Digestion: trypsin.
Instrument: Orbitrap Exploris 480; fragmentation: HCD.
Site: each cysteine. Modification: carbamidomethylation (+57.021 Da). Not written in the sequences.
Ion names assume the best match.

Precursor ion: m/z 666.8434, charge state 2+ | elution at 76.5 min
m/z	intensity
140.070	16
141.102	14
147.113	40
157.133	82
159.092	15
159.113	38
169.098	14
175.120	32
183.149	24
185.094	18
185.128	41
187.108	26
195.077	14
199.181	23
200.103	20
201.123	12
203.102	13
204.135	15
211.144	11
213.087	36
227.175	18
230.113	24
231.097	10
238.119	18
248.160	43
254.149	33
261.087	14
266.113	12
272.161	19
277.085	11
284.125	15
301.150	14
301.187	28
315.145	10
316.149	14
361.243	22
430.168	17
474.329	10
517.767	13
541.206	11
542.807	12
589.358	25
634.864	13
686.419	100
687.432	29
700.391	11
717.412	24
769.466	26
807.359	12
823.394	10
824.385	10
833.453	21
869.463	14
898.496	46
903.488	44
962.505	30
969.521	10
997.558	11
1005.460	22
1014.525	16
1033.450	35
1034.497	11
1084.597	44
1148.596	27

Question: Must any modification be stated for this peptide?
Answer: Modifications to report: none.

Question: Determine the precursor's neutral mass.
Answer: A neutral mass of 1331.672 Da follows from (m/z − 1.00728) × 2.

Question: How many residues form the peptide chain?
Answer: It contains 11 residues.

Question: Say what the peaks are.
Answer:
- y1, 147.113
- immonium W, 159.092
- a2, 203.102
- b2-H2O, 213.087
- b2, 231.097
- y2, 248.160
- b3-H2O, 284.125
- internal-TAQ, 301.150
- y3, 361.243
- internal-WQD, 430.168
- y4, 474.329
- y5, 589.358
- y6-NH3, 700.391
- y6, 717.412
- y7, 903.488
- y8-NH3, 1014.525

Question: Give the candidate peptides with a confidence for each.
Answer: ETAQWQDIITK
Confidence: 0.99
Further peaks fit a co-eluting peptide: AISVEM(+15.99)PTTLVR, charge 2, m/z 666.86; its peaks: y1 175.120, b2 185.128, b3 272.161, y6 686.419, y7 833.453, y10 1148.596